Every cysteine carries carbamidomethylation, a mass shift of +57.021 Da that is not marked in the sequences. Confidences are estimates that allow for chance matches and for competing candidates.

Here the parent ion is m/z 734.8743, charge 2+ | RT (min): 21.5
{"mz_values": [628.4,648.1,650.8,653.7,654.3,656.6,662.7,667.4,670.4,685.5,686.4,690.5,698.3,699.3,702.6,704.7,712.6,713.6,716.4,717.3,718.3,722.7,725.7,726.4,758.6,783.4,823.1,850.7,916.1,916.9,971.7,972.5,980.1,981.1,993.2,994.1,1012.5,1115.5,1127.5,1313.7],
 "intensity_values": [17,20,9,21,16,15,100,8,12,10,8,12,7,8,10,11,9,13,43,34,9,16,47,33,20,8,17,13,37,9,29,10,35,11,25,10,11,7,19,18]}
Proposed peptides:
1. VNKDTQELNSALH - 0.99
Elemental formula: C61H101N19O23
Calculated mass: 1467.7318 Da
Explained intensity: 19%
Cleavages seen: 7 of 12
Measured neutral mass: 1467.734 Da
Termini: one end was not made by the enzyme
Order taken from the database: T5-Q6, L8-L12
Fragment annotation:
- y6, 654.3
- y7, 783.4
- y9, 1012.5
- y10, 1127.5
- y11++, 628.4
- y12++, 685.5
- b12, 1313.7
- p-H2O++, 725.7

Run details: Recorded for this sample: run type: standard; material: synthetic tryptic peptide pool. Fragment spectra were generated by CID and measured on Orbitrap Fusion ETD. Fragment m/z values are accurate only to about 0.5. Origin: chemical peptide synthesis.